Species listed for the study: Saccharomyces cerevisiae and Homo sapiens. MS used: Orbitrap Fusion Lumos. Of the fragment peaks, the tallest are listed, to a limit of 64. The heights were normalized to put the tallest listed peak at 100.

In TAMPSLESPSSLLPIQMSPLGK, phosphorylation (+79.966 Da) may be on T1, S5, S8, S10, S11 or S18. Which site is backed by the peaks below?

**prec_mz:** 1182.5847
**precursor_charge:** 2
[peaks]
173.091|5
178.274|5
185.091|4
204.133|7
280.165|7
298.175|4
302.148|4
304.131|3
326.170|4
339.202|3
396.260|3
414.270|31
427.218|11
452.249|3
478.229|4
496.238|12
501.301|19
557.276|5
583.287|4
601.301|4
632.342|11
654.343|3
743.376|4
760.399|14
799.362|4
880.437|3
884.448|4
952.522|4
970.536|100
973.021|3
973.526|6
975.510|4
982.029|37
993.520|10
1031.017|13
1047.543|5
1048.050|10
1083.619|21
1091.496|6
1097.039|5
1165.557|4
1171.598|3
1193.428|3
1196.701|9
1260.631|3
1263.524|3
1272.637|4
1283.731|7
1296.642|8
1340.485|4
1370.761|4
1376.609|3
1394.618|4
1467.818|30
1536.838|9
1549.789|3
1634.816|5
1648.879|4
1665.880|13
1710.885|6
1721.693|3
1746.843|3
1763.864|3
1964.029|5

The site of modification is S8; the peptide is TAMPSLES[Phospho]PSSLLPIQMSPLGK. Compatible with y13 at 1370.761 and y14 at 1467.818: S8. Not compatible: S10. A fit to b6 at 601.301 and y16 at 1763.864 is obtained with S8 and not with S5. Compatible with y12 at 1283.731, y13 at 1370.761 and y14 at 1467.818: S8. Not compatible: S11.

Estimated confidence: 99%
Fragment matches: 173.09 b2; 185.09 int. PS; 204.13 y2; 280.17 int. PSL-18; 298.18 int. PSL; 304.13 b3; 339.20 int. PIQ; 396.26 y4-18; 414.27 y4; 427.22 int. PSLE; 501.30 y5; 557.28 int. PIQMS; 583.29 b6-18; 601.30 b6; 632.34 y6; 743.38 y7-17; 760.40 y7; 799.36 b8-98; 952.52 y9-18; 970.54 y9; 982.03 y19-98^2+; 1031.02 y19^2+; 1047.54 y20-98^2+; 1048.05 y20-98^2+ M+1; 1083.62 y10; 1196.70 y11; 1263.52 b12-18; 1283.73 y12; 1296.64 b13-98; 1370.76 y13; 1376.61 b13-18; 1394.62 b13; 1467.82 y14; 1536.84 y15-98; 1634.82 y15; 1665.88 y16-98; 1746.84 y16-17; 1763.86 y16